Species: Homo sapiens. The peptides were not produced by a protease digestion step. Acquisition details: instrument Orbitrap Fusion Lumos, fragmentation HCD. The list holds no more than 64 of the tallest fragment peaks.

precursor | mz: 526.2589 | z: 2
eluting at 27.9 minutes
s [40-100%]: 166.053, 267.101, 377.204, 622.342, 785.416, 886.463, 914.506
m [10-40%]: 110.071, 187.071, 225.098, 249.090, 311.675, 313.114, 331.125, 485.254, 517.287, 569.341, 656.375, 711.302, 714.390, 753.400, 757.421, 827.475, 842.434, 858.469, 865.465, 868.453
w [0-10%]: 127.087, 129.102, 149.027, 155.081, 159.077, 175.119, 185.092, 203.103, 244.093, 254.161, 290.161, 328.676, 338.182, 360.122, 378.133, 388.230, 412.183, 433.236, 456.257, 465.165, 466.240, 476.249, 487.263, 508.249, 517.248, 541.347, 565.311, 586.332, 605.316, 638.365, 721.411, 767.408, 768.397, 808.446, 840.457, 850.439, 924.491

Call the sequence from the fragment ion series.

The neutral mass calculated from the precursor m/z 526.2589 and charge 2+ is 1050.503 Da.

b series, N-terminal end first, starting from the mass of a proton (1.007):
b2 254.161: +253.154 = a gap that fits P + R (order open)
b4 456.257: +202.096 = a gap that fits A + M, or C + V, or T + T (order open)
b5 569.341: +113.084 = L/I
b6 656.375: +87.034 = S
b7 785.416: +129.041 = E
b8 886.463: +101.047 = T
From the end of the b ladder to the whole peptide (MH+, less water): 147.04 = M(+15.99)

Reading, N- to C-terminus: [253.154][202.096]LSETM[Oxidation] (unresolved stretches are given as masses). Read L as L or I.

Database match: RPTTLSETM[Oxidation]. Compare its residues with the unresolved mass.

253.154 = RP (calculated 253.154)
202.096 = TT (calculated 202.095)
Peptide mass: 1050.502 Da (calculated).

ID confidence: very strong
Peak labels: 166.053 is y1 | 203.103 is y2-CH4SO | 249.090 is y2-H2O | 254.161 is b2 | 267.101 is y2 | 338.182 is b3-NH3 | 378.133 is y3-H2O | 456.257 is b4 | 465.165 is y4-H2O | 517.248 is p-H2O++ | 541.347 is a5 | 569.341 is b5 | 638.365 is b6-H2O | 656.375 is b6 | 757.421 is a7 | 767.408 is b7-H2O | 785.416 is b7 | 858.469 is a8 | 868.453 is b8-H2O | 886.463 is b8
Likely co-fragmented peptide: DAGSVPHVNR [z=2] - 175.119 is y1 | 187.071 is b2 | 244.093 is b3 | 331.125 is b4 | 388.230 is y3 | 622.342 is y5 | 721.411 is y6 | 808.446 is y7 | 865.465 is y8